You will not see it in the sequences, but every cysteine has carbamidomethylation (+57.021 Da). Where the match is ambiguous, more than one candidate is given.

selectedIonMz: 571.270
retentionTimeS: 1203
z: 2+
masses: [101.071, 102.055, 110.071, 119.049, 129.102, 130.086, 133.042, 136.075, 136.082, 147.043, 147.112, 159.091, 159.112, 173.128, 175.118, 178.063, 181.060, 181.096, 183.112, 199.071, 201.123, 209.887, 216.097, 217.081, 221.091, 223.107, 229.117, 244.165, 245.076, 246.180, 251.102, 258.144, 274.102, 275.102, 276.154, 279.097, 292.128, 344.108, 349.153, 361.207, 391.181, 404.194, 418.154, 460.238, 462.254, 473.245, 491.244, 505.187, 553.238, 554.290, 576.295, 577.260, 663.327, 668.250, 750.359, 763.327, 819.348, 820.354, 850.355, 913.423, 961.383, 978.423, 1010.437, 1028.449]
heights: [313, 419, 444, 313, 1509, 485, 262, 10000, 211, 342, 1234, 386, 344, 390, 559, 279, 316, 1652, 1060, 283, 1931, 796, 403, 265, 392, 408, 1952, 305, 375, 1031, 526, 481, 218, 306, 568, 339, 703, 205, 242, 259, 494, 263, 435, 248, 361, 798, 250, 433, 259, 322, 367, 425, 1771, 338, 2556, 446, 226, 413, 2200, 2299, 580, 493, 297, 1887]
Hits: {"LDYSSNTDVK": "99%"}
Formula: C48H76N12O20
Explained intensity: 61%
Backbone bonds with an ion: 9 of 9
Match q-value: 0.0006
Cleavage: one end was not made by the enzyme
Order not fixed by the main ion series: none
Peak annotations:
y1-H2O	129.102
y1-NH3	130.086
Y immonium	136.075
y1	147.112
int. TD-H2O	199.071
a2	201.123
int. NT	216.097
int. TD	217.081
int. YS-CO	223.107
b2	229.117
y2	246.180
int. YS	251.102
int. DY	279.097
y3	361.207
int. SNTD	418.154
y4	462.254
y5	576.295
y6	663.327
y7	750.359
b7-H2O	763.327
y8	913.423
y9-H2O	1010.437
y9	1028.449

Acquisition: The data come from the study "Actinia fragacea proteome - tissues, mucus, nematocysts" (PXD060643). Taxon: Actinia fragacea. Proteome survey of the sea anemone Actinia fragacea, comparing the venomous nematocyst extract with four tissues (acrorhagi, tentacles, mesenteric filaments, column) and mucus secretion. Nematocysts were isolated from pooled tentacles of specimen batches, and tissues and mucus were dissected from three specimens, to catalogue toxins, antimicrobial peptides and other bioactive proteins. SDT lysis with sonication (tissues homogenised), FASP with trypsin digestion, C18 desalting; nano-LC-MS/MS on PepMap C18 column, Q Exactive HF, positive mode, data-dependent top-15 acquisition. Experimental condition: extract: SDT buffer protein extract, trypsin digest. Protease used: trypsin. Instrument and fragmentation method: Q Exactive HF, HCD.